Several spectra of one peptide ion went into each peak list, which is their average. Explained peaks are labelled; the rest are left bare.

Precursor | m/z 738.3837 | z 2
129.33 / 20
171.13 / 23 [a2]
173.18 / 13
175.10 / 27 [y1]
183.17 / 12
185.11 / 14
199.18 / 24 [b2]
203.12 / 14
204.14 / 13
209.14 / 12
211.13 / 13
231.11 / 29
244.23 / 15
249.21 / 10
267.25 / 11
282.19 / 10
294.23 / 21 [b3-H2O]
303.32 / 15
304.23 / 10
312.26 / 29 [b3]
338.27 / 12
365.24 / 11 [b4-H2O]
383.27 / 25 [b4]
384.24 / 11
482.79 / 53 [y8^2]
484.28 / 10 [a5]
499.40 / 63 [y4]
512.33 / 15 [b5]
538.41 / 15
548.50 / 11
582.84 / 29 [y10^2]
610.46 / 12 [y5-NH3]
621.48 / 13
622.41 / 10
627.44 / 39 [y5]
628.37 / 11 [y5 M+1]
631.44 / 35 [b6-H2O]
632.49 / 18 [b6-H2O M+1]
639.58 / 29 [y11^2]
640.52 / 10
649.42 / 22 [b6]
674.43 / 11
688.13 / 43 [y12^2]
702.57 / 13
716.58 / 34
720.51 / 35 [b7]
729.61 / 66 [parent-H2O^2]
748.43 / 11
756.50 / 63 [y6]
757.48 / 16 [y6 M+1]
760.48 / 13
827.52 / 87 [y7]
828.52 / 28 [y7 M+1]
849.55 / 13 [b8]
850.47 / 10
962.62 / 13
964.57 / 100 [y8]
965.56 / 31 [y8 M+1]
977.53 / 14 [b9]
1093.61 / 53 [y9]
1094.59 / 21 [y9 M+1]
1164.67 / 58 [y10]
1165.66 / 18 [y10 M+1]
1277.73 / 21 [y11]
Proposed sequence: TPLAEHAEQPNIR
Confidence: secure, 99%
PTMs: none
Theoretical neutral mass: 1474.7528 Da
Intensity explained: 74%
Backbone bonds with an ion: 10 of 12

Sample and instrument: Source organism: Zea mays. Fragmented using HCD. Low-resolution MS/MS; allow 0.5 m/z on fragment masses.